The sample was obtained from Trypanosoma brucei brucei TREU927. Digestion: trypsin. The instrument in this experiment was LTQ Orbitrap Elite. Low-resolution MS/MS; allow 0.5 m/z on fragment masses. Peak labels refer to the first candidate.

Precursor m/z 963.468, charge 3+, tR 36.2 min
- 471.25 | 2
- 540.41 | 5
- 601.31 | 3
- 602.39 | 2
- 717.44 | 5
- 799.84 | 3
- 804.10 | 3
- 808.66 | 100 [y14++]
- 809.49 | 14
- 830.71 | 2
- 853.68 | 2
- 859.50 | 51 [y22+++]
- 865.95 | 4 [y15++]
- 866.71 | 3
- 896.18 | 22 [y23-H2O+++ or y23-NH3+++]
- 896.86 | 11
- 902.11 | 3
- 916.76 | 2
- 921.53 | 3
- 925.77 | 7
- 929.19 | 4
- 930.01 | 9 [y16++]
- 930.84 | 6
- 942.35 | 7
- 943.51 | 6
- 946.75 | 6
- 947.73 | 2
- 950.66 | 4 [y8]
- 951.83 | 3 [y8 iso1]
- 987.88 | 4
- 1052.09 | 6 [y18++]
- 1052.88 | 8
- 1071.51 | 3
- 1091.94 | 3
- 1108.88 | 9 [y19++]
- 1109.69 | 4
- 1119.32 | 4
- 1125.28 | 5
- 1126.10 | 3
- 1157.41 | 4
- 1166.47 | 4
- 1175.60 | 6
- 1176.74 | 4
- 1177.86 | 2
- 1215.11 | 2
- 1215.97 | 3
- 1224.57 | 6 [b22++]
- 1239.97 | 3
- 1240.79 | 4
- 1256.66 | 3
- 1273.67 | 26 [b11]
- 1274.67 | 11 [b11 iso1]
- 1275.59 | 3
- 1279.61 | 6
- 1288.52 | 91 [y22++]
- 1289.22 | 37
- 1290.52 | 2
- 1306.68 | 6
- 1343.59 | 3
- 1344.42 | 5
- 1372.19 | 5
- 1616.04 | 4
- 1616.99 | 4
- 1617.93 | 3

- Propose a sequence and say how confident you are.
  NAQPFDIEDKDPQGVQRPSPEVYMK
Certainty: near certain

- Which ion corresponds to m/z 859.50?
  m/z 859.50 is assigned as y22+++, that is, the last 22 residues (PFDIEDKDPQGVQRPSPEVYMK), charge 3+.